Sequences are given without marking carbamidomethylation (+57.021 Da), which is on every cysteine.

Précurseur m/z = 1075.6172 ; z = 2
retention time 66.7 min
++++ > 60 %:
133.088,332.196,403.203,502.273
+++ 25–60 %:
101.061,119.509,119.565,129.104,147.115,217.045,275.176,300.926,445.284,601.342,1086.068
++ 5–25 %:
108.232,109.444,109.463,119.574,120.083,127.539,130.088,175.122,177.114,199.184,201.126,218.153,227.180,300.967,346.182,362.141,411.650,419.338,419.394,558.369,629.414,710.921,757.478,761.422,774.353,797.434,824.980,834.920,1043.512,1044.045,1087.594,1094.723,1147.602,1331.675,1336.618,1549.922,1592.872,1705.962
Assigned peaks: 147.115 -> y1 +K | 218.153 -> y2 +A | 275.176 -> y3 +G | 332.196 -> y4 +G | 445.284 -> y5 +L | 558.369 -> y6 +I | 629.414 -> y7 +A | 1094.723 -> y11 | 710.921 -> y14++ +NPD | 824.980 -> y16++ +VE | 346.182 -> b3 +[+27.9949]-FIG | 403.203 -> b4 +G | 502.273 -> b5 +V | 601.342 -> b6 +V | 761.422 -> b14++ | 1592.872 -> b15 +A | 1705.962 -> b16 +I | 129.104 -> y1-H2O | 130.088 -> y1-NH3 | 201.126 -> y2-NH3 | 199.184 -> int IL-CO | 227.180 -> int IL | 120.083 -> immonium F
Ranked matches:
1) [+27.9949]-FIGGVVENPDRPLVAILGGAK (prob. 90%)
Modified residues: formylation on the N-terminus | Precursor mass error: +14.1 ppm | Bond coverage: 13 of 20 | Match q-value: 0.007 | Protein: Phosphoglycerate kinase (pgk, A0A5F0N648) | Position in protein: 182-202 | Taxon: Carnobacterium divergens | Measured neutral mass: 2149.220 Da

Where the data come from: Experimental condition: material: bacterial cells; medium: meat simulation medium; time: exponential growth phase. Digestion was done with trypsin. Instrument and fragmentation method: Q Exactive HF-X, HCD.